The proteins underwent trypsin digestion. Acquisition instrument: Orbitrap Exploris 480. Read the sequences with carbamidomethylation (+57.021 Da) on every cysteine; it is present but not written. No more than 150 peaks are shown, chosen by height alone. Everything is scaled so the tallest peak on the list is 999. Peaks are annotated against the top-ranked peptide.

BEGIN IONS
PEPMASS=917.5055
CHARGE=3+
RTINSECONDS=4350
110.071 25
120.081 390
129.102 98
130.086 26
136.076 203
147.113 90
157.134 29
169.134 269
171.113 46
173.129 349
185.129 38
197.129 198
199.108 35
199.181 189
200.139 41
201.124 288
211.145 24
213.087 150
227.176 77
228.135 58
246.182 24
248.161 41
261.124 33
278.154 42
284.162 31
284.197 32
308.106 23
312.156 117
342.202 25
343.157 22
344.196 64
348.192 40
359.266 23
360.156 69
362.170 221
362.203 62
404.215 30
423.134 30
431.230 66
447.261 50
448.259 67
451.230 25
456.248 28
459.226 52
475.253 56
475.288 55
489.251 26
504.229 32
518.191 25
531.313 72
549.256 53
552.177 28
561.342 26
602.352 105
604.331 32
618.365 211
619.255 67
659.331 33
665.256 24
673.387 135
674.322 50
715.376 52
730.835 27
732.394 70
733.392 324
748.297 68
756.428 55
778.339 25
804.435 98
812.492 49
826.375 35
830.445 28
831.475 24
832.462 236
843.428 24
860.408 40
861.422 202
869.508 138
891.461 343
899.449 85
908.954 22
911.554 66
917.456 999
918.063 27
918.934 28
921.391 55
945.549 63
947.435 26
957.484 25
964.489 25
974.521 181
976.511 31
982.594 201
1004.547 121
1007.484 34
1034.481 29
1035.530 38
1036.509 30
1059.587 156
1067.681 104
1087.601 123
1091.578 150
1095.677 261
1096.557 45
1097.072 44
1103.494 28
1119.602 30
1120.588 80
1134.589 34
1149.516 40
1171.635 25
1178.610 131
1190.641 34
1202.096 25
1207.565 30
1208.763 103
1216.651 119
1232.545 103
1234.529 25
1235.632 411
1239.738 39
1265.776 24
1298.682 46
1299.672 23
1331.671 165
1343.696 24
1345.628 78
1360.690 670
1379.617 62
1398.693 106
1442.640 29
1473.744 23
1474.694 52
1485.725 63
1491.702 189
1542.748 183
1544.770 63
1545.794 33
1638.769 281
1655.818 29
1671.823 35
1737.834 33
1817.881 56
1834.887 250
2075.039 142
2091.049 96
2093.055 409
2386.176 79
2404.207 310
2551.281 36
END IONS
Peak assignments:
m/z 129.102: y1-H2O
m/z 130.086: y1-NH3
m/z 136.076: imm(Y)
m/z 147.113: y1
m/z 199.181: a2
m/z 227.176: b2
m/z 246.182: y2
m/z 284.162: b5-H2O++
m/z 284.197: int(VAI)
m/z 342.202: b3
m/z 359.266: y3
m/z 531.313: y5
m/z 602.352: y6
m/z 673.387: y7
m/z 804.435: y8
m/z 812.492: b7
m/z 891.461: y9
m/z 911.554: b8
m/z 982.594: b9
m/z 1004.547: y10
m/z 1067.681: a10
m/z 1091.578: y11
m/z 1095.677: b10
m/z 1178.610: y12
m/z 1208.763: b11
m/z 1235.632: y13
m/z 1265.776: b12
m/z 1398.693: y14
m/z 1485.725: y15
m/z 1542.748: y16
Peptide matches: {"LIDKDKVVAIIGSYGSSLSMAAGDIVK": 0.99}
Mods: none
Monoisotopic mass: 2749.4936 Da
Precursor error: +0.4 ppm
Explained intensity: 24%
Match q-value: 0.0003
Order not fixed by the main ion series: K4-V7, G23-D24
Probably co-isolated: SIFPDVPAGHWSNGNINIVNGLGLMK, 3+, precursor 917.47. Ions: b2 201.124, y2 278.154, b3 348.192, y4 448.259, y5 561.342, y6 618.365, y8 831.475